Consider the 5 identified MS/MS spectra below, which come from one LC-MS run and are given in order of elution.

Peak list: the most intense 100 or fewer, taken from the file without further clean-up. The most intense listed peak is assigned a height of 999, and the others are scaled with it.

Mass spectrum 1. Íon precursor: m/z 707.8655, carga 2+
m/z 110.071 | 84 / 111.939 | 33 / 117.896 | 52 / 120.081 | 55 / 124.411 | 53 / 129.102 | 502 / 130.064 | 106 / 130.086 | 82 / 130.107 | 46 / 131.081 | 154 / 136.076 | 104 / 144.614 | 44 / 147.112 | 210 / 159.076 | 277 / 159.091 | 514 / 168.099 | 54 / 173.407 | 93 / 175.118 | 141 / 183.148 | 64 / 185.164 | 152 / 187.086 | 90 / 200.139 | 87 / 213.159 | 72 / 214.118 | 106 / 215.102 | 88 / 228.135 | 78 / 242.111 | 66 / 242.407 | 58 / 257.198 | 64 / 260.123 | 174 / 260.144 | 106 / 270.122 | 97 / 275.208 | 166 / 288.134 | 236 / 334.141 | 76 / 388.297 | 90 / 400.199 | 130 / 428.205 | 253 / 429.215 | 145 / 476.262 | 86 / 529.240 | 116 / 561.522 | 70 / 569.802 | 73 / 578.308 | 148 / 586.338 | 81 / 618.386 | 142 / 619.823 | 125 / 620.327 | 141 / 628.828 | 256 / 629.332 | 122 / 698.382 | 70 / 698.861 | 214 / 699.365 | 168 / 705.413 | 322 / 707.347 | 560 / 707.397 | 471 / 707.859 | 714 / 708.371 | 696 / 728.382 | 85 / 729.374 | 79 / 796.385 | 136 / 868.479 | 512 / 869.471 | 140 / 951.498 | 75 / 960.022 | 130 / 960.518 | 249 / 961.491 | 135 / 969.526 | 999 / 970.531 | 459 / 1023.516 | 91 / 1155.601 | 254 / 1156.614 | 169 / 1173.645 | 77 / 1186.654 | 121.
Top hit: SATWTYSTELKK
Certainty: 99%
Runners-up: none found
Mods: none; Molecular formula: C64H99N15O21; Error: +1.7 ppm; Protein match: Tumor protein 63 (TP63, Q9H3D4); Neutral mass: 1413.716 Da
Peak annotations: y1-H2O at 129.102; y1-NH3 at 130.086; y1-H2O M+1 at 130.107; a2 at 131.081; Imm-Y at 136.076; y1 at 147.112; b2 at 159.076; Imm-W at 159.091; b3-H2O at 242.111; y2-H2O at 257.198; b3 at 260.123; int. TW-H2O at 270.122; y2 at 275.208; int. TW at 288.134; y3 at 388.297; y8-H2O^2 at 476.262; b5-H2O at 529.240; y9-NH3^2 at 569.802; y9^2 at 578.308; y5 at 618.386; y10-H2O^2 at 619.823; y10-NH3^2 at 620.327; y10^2 at 628.828; y10^2 M+1 at 629.332; prec-H2O^2 at 698.861; prec-H2O^2 M+1 at 699.365; y6 at 705.413; y7 at 868.479; y8 at 969.526; y8 M+1 at 970.531; y9 at 1155.601; y9 M+1 at 1156.614

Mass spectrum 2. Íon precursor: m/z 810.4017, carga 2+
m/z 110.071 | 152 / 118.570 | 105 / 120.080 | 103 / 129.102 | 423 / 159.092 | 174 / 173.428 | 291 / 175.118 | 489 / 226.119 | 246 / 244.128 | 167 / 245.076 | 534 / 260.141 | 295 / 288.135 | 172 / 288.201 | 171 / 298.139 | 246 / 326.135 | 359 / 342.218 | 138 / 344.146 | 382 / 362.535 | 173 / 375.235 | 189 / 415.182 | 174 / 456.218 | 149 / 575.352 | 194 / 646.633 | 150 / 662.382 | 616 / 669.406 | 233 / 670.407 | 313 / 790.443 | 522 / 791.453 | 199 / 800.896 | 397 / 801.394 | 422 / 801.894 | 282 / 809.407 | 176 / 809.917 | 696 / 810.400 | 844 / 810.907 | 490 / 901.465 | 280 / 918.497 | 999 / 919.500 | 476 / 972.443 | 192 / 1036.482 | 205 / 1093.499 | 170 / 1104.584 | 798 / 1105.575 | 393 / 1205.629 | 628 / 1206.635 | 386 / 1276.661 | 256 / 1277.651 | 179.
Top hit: EDVATWQQSSLSLR
Certainty: 99%
Runners-up: none found
Mods: none; Molecular formula: C69H110N20O25; Error: -3.9 ppm; Protein match: Nucleolar protein 14 (NOP14, P78316); Neutral mass: 1618.789 Da
Peak annotations: Imm-W at 159.092; y1 at 175.118; b2 at 245.076; int. TW-CO at 260.141; int. TW at 288.135; y2 at 288.201; b3-H2O at 326.135; b3 at 344.146; y3 at 375.235; b4 at 415.182; y5 at 575.352; y6 at 662.382; y7 at 790.443; y7 M+1 at 791.453; prec^2 at 810.400; prec^2 M+1 at 810.907; y8-NH3 at 901.465; y8 at 918.497; y8 M+1 at 919.500; y9 at 1104.584; y10 at 1205.629; y10 M+1 at 1206.635; y11 at 1276.661

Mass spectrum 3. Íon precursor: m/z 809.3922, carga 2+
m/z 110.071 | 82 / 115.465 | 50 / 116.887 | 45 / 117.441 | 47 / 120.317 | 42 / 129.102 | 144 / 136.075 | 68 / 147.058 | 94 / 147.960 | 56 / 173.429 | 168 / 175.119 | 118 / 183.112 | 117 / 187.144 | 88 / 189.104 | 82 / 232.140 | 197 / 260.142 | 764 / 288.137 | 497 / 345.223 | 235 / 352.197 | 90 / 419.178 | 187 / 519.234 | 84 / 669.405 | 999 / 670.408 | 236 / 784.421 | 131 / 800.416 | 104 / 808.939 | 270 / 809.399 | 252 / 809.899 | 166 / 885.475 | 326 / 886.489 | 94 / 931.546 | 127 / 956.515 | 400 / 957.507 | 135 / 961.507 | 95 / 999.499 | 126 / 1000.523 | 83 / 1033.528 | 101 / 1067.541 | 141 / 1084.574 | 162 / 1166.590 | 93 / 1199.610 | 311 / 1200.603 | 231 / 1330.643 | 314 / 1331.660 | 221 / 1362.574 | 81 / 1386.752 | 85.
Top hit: C[+71.0371]LMDQATDPNILGR
Certainty: 90%
Runners-up: none found
Protein match: DNA-dependent protein kinase catalytic subunit (PRKDC, P78527); Neutral mass: 1616.770 Da
Peak annotations: a1 at 147.058; y1 at 175.119; y2 at 232.140; a2 at 260.142; b2 at 288.137; y3 at 345.223; b3 at 419.178; y6 at 669.405; y6 M+1 at 670.408; y7 at 784.421; y8 at 885.475; y9 at 956.515; y10-NH3 at 1067.541; y10 at 1084.574; y11 at 1199.610; y11 M+1 at 1200.603; y12 at 1330.643

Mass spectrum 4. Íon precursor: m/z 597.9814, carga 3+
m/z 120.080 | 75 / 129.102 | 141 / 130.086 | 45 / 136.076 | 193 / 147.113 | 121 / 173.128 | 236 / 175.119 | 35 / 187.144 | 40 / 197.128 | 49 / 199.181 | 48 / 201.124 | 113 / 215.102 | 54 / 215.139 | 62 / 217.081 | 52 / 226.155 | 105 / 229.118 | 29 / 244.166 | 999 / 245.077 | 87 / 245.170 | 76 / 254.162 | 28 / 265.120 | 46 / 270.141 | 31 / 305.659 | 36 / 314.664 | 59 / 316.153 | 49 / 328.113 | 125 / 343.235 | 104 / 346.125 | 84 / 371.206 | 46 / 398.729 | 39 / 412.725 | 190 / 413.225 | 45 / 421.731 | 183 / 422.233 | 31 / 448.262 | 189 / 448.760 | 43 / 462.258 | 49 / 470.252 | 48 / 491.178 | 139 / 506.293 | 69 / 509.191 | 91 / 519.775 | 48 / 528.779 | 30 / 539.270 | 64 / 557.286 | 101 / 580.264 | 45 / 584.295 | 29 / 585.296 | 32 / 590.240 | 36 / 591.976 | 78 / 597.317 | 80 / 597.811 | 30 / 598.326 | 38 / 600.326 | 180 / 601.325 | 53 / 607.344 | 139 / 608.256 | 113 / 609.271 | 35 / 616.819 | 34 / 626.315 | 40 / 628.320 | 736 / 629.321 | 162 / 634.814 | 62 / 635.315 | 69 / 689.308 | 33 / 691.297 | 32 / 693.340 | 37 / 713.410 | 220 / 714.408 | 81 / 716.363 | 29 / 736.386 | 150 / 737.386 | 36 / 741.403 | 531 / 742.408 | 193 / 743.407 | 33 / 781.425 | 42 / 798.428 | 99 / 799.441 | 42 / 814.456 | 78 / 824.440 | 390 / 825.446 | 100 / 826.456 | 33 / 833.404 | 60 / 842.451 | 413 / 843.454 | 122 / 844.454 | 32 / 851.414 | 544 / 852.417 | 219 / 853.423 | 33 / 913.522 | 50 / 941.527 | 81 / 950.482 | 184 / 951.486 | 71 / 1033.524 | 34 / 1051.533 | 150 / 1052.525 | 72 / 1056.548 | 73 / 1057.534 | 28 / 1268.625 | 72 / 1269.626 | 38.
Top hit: EANSIIITPGYGLC[+71.0371]AAK
Certainty: 85%
Runners-up: none found
Protein match: NAD(P) transhydrogenase, mitochondrial (NNT, Q13423); Neutral mass: 1790.922 Da
Peak annotations: y1-H2O at 129.102; y1-NH3 at 130.086; Imm-Y at 136.076; y1 at 147.113; y2-NH3 at 201.124; prec-H2O^3 at 591.976; b6 at 628.320; b6 M+1 at 629.321; a7 at 713.410; a7 M+1 at 714.408; b7 at 741.403; b7 M+1 at 742.408; b7 M+2 at 743.407; a8 at 814.456; b8-H2O at 824.440; b8-H2O M+1 at 825.446; b8-H2O M+2 at 826.456; b8 at 842.451; b8 M+1 at 843.454; b8 M+2 at 844.454; y9 at 950.482; y9 M+1 at 951.486; y10-H2O at 1033.524; y10 at 1051.533

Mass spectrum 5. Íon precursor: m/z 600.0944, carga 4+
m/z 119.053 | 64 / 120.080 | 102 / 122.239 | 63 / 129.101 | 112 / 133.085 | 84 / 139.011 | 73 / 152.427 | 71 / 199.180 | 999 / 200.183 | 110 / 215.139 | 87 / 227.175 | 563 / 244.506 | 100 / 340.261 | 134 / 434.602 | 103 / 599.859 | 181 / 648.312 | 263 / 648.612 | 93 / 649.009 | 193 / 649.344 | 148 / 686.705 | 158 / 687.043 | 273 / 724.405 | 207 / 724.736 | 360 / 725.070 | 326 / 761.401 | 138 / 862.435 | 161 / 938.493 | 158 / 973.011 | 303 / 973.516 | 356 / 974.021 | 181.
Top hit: LLLLAGVDRLDKDLTIGQMQGK
Certainty: 90%
Runners-up: none found
Mods: none; Molecular formula: C105H185N29O32S; Error: +1.0 ppm; Protein match: Protein phosphatase methylesterase 1 (PPME1, Q9Y570); Neutral mass: 2396.348 Da
Peak annotations: y1-H2O at 129.101; a2 at 199.180; a2 M+1 at 200.183; int. LT at 215.139; b2 at 227.175; b3 at 340.261; y6 at 648.312; y18^3 at 649.009; y18^3 M+1 at 649.344; y19^3 at 686.705; y19^3 M+1 at 687.043; y20^3 at 724.405; y20^3 M+1 at 724.736; y20^3 M+2 at 725.070; y7 at 761.401; y8 at 862.435; y18^2 at 973.011; y18^2 M+1 at 973.516; y18^2 M+2 at 974.021

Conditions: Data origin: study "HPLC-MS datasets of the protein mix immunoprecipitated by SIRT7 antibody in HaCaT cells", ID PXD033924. Species of origin: Homo sapiens. Sample details: strain: HaCaT; material: keratinocyte cell lysate; medium: DMEM with 10% fetal bovine serum. The proteins had been digested by trypsin. Mass spectrometer: Orbitrap Fusion. Fragmentation method: HCD.